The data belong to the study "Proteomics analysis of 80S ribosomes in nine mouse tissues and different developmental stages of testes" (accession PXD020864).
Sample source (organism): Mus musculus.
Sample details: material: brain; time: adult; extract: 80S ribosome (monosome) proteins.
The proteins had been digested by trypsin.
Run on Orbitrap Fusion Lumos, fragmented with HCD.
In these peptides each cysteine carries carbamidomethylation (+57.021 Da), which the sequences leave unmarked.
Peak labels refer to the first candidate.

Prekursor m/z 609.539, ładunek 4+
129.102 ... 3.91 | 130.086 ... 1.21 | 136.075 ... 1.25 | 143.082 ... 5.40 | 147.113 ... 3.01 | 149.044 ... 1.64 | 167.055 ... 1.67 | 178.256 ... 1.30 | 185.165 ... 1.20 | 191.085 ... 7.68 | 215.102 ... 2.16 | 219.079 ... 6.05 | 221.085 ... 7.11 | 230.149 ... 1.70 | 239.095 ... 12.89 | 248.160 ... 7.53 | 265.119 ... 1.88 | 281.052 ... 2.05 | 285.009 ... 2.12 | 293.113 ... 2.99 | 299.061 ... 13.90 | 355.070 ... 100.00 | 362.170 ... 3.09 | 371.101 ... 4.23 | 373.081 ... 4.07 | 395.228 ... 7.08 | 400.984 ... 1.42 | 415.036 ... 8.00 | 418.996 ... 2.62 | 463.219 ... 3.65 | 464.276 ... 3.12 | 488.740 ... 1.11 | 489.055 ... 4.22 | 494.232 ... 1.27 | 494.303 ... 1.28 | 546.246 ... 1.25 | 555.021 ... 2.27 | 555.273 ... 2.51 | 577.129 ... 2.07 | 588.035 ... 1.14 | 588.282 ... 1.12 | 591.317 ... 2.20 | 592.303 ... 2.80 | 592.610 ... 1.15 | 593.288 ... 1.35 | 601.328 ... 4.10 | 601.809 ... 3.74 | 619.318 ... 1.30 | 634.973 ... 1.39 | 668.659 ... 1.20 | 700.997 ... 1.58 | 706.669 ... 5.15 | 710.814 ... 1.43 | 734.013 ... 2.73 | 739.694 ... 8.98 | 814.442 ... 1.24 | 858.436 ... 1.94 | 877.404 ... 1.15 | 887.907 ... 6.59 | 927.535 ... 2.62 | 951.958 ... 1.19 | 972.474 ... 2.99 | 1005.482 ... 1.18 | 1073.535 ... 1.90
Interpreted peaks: 147.113 (y1 +K); 488.740 (y8++); 546.246 (y9++ +D); 710.814 (y12++ +AEE); 887.907 (y15++ +PEK); 951.958 (y16++ +K); 634.973 (y16+++); 668.659 (y17+++ +T); 706.669 (y18+++ +N); 739.694 (y19+++ +V); 555.021 (y19++++); 219.079 (b2 +SM); 129.102 (y1-H2O); 130.086 (y1-NH3); 191.085 (a2); 555.273 (y19++++ isotope)
Likeliest peptide: SMVNTKPEKAEEDSEEAREQK 90%
Mods: none
Cleavages seen: 9 of 20
From protein: Hsp90 co-chaperone Cdc37 (Cdc37, Q61081)
Organism: Mus musculus
Order not shown by the fragments: S1-M2, P7-K9, A10-E12, S14-Q20